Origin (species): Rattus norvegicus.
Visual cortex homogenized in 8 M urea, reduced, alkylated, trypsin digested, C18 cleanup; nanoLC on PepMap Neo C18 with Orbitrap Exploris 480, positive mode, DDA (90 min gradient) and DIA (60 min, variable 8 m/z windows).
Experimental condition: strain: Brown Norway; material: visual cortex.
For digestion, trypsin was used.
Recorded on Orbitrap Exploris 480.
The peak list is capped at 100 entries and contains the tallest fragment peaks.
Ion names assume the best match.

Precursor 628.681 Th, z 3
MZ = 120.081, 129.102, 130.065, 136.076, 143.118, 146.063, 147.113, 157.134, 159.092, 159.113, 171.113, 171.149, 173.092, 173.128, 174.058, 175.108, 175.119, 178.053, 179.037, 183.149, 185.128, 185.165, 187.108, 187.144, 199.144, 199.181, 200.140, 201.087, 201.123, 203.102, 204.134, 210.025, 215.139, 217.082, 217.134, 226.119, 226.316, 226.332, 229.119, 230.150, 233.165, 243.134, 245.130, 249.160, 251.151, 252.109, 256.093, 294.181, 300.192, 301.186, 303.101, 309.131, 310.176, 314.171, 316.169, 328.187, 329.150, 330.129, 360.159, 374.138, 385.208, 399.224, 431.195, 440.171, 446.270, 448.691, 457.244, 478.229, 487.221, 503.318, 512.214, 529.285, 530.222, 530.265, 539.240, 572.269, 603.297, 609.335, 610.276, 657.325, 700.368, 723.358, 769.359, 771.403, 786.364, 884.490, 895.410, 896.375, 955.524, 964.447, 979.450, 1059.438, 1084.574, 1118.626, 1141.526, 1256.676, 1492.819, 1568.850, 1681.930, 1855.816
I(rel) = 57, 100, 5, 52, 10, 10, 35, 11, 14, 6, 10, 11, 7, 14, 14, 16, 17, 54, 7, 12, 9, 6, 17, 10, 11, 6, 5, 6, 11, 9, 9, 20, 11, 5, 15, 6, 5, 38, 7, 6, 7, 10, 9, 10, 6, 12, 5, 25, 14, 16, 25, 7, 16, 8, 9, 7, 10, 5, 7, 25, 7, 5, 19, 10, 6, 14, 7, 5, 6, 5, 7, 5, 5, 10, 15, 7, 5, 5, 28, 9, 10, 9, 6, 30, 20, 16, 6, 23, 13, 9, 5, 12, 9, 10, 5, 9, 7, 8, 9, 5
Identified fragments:
147.113  y1
503.318  y4
1118.626  y10
1568.850  y14
1681.930  y15
203.102  b2
129.102  y1-H2O
187.108  y3-NH3^2+
175.108  a2
Best match: TTIEAIHGLMSQVIKDK
Assignment confidence: 90%
Alternatives: none in contention
Modifications: none | Calculated monoisotopic mass: 1883.0186 Da | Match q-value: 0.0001 | Protein match: COP9 signalosome complex subunit 5 (Cops5, F7EUU4) | Residues: 365-381 | Taxon: Rattus norvegicus | Stretches of unproven order: E4-H7, G8-V13, I14-D16
Apparently also in the isolation window: NHGMVALGDTVEEAFYK (3+, m/z 627.63): b2 252.109, b3 309.131, y2 310.176, b4 440.171, y3 457.244, b5 539.240, b6 610.276, y5 657.325, b7 723.358, y6 786.364, b9 895.410